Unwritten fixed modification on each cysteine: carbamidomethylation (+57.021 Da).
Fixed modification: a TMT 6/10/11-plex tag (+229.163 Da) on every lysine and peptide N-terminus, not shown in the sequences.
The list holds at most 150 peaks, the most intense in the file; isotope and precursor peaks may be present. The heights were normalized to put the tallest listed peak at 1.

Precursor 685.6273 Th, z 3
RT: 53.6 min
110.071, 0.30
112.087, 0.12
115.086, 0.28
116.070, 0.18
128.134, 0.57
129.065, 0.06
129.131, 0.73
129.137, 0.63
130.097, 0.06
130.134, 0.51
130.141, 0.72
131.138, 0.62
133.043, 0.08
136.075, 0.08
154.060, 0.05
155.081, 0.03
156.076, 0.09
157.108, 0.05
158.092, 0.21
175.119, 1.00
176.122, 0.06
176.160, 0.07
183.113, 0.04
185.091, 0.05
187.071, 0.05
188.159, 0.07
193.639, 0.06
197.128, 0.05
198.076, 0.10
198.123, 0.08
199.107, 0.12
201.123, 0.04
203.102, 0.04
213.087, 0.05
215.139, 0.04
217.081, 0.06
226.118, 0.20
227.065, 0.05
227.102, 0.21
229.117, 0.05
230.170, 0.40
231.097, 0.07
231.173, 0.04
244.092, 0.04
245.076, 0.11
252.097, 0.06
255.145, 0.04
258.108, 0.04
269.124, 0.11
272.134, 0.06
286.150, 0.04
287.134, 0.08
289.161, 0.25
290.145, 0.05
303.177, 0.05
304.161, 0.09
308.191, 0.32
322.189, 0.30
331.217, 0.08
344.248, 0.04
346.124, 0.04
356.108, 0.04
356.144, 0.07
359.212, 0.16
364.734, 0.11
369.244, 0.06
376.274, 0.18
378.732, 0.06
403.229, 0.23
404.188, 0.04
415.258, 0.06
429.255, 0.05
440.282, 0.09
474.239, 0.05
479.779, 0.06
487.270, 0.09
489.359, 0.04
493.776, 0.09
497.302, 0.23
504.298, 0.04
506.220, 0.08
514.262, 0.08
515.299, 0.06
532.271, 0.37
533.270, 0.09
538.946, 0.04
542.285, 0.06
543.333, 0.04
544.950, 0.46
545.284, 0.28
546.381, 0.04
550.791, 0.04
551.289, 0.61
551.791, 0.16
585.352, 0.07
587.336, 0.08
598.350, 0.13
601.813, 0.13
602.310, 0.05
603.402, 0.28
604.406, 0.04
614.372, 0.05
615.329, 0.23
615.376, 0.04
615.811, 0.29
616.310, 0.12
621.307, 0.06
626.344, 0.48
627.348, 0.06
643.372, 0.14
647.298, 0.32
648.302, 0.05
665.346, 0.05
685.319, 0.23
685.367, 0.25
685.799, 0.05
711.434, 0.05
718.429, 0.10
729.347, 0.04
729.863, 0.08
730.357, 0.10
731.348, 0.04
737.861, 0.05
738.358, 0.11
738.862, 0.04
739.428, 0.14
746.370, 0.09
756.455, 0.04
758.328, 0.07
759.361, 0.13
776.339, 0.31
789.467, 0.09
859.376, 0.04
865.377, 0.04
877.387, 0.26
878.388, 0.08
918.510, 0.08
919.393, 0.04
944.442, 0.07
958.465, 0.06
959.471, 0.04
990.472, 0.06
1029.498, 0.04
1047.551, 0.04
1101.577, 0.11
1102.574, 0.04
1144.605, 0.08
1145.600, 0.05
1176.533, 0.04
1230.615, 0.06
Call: EQQMCETCPETEQR, 90%
Modified residues: only the fixed ones
Chemical formula: C77[13C]4H132N23[15N]O32S3
Theoretical neutral mass: 2053.8706 Da
Mass error: -5.1 ppm
Intensity explained: 33%
Bonds covered: 8 of 13
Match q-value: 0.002
Taxon: Homo sapiens
Ion assignments: y1 = 175.119, y2 = 303.177, y6 = 759.361, y7 = 919.393, b1 = 359.212, b2 = 487.270, b3 = 615.329, b4 = 746.370, y1-18 = 157.108, y1-17 = 158.092, y2-17 = 286.150, b4-17 = 729.347, a1 = 331.217, a3 = 587.336, imm R-17 = 112.087, imm C(cam) = 133.043, cleaved tag = 230.170, reporter = 128.134, reporter = 129.131, reporter = 129.137, reporter = 130.134, reporter = 130.141, reporter = 131.138, y1+i = 176.122, cleaved tag+i = 231.173

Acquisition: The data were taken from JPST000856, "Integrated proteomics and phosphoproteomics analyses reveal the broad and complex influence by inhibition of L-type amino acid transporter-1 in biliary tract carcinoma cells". Sample source (organism): Homo sapiens. Proteolytic enzyme: trypsin. MS used: Q Exactive.